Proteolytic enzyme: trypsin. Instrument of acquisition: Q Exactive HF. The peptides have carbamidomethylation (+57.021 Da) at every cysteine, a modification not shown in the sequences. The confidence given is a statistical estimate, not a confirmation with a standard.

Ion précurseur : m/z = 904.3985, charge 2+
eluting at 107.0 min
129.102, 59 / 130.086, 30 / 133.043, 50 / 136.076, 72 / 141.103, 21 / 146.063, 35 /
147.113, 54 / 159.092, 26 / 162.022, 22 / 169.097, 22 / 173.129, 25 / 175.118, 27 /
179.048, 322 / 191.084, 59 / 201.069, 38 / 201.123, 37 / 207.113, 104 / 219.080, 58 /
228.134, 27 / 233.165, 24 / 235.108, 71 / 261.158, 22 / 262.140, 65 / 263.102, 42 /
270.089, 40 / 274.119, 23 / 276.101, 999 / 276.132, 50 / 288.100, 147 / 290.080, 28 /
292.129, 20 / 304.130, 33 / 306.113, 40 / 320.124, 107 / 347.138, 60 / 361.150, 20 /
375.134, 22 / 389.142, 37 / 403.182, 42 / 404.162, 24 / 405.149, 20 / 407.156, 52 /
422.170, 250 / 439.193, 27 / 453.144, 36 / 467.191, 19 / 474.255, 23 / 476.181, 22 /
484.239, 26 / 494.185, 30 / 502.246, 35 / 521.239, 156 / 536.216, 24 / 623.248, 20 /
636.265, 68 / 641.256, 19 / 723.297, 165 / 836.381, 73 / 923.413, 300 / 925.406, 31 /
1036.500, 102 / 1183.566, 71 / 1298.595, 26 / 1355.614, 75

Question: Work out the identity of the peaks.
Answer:
923.413  y(8)
422.170  y(3)
723.297  y(6)
521.239  y(4)
288.100  b(3)-H2O
320.124  FGD internal
1036.500  y(9)
1355.614  y(12)
836.381  y(7)
1183.566  y(10)
636.265  y(5)
262.140  y(2)
191.084  a(2)
129.102  y(1)-H2O
219.080  b(2)
147.113  y(1)
407.156  SFGD internal
133.043  imm. C(cam)
403.182  SLSD internal
306.113  b(3)
201.069  b(2)-H2O
130.086  y(1)-NH3
1298.595  y(11)
404.162  y(3)-H2O
274.119  SFG-H2O internal
375.134  DVC internal
292.129  SFG internal
467.191  FGDF internal

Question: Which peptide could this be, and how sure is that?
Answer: MSSFGDFISLSDVCDK
Reliability: confident